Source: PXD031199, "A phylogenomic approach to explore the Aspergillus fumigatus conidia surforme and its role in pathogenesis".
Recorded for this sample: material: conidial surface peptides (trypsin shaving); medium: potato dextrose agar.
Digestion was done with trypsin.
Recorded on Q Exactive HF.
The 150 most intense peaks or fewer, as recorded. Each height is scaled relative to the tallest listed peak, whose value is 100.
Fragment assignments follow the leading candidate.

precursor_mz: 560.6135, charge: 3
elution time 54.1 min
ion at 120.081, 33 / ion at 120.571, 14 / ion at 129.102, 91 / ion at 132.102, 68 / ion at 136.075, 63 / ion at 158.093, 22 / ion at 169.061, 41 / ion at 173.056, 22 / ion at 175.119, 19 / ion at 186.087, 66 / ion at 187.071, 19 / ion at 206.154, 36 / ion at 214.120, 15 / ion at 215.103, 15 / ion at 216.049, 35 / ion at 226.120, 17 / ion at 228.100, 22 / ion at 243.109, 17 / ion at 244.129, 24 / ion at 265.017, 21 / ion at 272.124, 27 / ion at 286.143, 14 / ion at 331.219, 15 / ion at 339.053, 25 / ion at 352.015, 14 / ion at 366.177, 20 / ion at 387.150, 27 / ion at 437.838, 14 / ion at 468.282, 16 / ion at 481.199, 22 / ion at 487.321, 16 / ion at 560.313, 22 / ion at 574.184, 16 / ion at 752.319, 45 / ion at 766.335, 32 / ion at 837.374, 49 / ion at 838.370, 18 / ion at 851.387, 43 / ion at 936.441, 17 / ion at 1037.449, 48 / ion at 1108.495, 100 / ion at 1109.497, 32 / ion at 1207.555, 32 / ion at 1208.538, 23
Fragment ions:
132.102: y1
173.056: b2
272.124: b3
387.150: b4
752.319: b7
851.387: b8
1037.449: b10
1108.495: b11
1207.555: b12
244.129: a3
243.109: NAG internal
366.177: VEH internal
481.199: DVEH internal
1109.497: b11 M+1
Best candidate: DGVDVEHVADAVNAGVL, probability 0.99
Modified residues: none | Precursor mass error: +1.5 ppm | Explained intensity: 39% | Cleavages seen: 9 of 16 | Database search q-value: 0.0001 | Termini: one end was not made by the enzyme | Order taken from the database: D1-G2, V5-H7, A9-D10, N13-V16